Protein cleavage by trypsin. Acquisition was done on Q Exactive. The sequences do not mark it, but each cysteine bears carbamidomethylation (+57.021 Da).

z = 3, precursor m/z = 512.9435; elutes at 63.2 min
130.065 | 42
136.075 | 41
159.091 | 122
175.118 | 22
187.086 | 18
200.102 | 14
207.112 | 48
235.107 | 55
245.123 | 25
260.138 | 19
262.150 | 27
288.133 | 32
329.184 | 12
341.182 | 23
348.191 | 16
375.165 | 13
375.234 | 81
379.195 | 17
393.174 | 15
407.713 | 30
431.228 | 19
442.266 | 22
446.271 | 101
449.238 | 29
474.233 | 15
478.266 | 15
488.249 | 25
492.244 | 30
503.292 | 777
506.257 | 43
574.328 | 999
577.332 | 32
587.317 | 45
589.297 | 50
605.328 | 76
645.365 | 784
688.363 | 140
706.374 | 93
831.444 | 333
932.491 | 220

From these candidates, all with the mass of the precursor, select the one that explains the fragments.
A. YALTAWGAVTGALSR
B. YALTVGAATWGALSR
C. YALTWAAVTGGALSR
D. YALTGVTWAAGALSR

D - YALTGVTWAAGALSR. b and y ions matched to peaks: 8 for A, 11 for B, 8 for C and 15 for D.

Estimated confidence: 99%
Annotation: 136.075 (immonium Y), 159.091 (immonium W), 175.118 (y1), 200.102 (AAG internal), 207.112 (a2), 235.107 (b2), 245.123 (y2-17), 260.138 (TW-28 internal), 262.150 (y2), 288.133 (TW internal), 329.184 (GALS internal), 348.191 (b3), 375.234 (y3), 407.713 (y8-17^2+), 431.228 (b4-18), 446.271 (y4), 449.238 (b4), 478.266 (a5), 488.249 (b5-18), 503.292 (y5), 506.257 (b5), 574.328 (y6), 577.332 (a6), 587.317 (b6-18), 605.328 (b6), 645.365 (y7), 688.363 (b7-18), 706.374 (b7), 831.444 (y8), 932.491 (y9)